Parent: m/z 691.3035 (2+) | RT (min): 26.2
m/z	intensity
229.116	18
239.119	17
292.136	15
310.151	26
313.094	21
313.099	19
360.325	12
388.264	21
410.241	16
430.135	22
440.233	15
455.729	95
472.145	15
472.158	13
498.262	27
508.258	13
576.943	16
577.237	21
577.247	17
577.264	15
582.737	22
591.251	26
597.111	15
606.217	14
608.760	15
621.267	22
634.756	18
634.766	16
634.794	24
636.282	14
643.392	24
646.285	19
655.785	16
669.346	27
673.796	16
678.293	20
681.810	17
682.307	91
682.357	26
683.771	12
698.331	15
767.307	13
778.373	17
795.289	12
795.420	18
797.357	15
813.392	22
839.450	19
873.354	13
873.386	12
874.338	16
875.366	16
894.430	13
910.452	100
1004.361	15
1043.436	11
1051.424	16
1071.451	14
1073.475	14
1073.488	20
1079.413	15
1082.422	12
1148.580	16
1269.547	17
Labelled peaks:
229.12  b2
440.23  y3
455.73  y7++
472.15  b3
577.25  y8++
634.76  y9++
698.33  y5-H2O
795.29  b6
813.39  y6
910.45  y7
1051.42  a8
1079.41  b8
Candidate: IDY[Phospho]PPEFHQR
Assignment confidence: 99%
Molecular formula: C60H85N16O20P | Monoisotopic mass: 1380.5864 Da | Intensity explained: 27% | Bond coverage: 7 of 9 | Source protein: YTH domain-containing protein 1 (YTHDC1, Q96MU7) | Protein positions: 551-560 | Precursor neutral mass: 1380.592 Da | Order not fixed by the main ion series: P5-E6, Q9-R10

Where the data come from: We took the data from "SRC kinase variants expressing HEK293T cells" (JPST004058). The biological source of the sample is Homo sapiens. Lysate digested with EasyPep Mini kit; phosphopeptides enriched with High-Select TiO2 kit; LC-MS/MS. The sample: strain: HEK293T; material: cell lysate; extract: TiO2 phosphopeptide enrichment. Digestion of the proteins employed trypsin.